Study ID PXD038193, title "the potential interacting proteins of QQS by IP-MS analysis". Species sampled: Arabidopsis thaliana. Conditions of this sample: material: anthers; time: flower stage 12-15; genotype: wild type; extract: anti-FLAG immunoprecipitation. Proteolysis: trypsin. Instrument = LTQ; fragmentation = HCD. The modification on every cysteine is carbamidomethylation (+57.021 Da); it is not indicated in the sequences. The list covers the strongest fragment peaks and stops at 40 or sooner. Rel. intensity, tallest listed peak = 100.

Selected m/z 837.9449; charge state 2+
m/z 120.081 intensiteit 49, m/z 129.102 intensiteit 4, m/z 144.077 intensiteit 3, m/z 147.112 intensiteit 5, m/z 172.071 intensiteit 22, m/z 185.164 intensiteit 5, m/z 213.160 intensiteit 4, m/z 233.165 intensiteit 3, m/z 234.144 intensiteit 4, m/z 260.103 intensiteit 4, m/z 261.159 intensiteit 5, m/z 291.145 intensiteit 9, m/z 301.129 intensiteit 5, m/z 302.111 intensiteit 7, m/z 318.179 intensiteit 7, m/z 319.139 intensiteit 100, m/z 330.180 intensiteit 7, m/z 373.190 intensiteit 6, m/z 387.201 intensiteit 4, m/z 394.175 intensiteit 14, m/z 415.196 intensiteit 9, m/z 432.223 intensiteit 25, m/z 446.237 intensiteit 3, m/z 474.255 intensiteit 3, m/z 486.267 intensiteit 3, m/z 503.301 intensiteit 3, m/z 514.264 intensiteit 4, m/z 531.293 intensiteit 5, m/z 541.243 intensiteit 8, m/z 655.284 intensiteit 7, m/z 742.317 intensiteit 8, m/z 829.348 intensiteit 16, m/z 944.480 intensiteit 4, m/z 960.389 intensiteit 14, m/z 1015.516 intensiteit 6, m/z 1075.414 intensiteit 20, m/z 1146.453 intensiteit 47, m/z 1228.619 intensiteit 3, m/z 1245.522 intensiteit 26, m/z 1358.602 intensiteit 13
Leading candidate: FSLVNVAGNDIVQGNK
Probability: 0.90
Modifications: none; Precursor mass error: +0.9 ppm; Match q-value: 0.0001; Neutral mass: 1673.875 Da; Residues the ladder does not order: F1-V4, N5-V6, G8-V12
Ions assigned:
- y1, 147.112
- y2, 261.159
- y3, 318.179
- y4, 446.237
- y9, 944.480
- y10, 1015.516
- y12, 1228.619
- y1-H2O, 129.102
- b3-H2O, 330.180
- Imm-F, 120.081